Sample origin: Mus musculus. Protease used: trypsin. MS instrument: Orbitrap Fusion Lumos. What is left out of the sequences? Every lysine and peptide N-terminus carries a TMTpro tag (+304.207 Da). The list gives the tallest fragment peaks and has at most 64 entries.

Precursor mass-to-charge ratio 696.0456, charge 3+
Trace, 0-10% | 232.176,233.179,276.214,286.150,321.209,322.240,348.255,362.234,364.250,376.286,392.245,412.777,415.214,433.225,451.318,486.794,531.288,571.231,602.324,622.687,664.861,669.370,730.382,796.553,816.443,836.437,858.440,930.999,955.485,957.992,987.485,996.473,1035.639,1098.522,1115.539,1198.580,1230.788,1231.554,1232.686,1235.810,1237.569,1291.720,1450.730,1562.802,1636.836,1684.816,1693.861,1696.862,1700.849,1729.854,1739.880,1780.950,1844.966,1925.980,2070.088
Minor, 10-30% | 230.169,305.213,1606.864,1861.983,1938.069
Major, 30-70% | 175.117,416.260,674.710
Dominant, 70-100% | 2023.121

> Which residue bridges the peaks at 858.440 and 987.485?
Observed difference: 129.045. Matching residue: glutamate (E). Residue mass: 129.043.

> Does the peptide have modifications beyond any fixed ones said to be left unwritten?
Yes, namely oxidation on M3.

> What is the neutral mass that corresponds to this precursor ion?
Using (m/z − 1.00728) × 3, the mass is 2085.115 Da.

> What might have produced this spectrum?
SKM(+15.99)QEQQADLQR (confidence 0.99)

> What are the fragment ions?
175.117 (y(1)), 286.150 (y(2)-NH3), 305.213 (cleaved tag), 364.250 (a(1)), 392.245 (b(1)), 412.777 (b(2)++), 416.260 (y(3)), 531.288 (y(4)), 602.324 (y(5)), 674.710 (prec-CH4SO+++), 730.382 (y(6)), 796.553 (a(2)), 858.440 (y(7)), 987.485 (y(8)), 1035.639 (b(4)-CH4SO), 1098.522 (y(9)-NH3), 1115.539 (y(9)), 1198.580 (y(10)-CH4SO), 1606.864 (b(9)-CH4SO)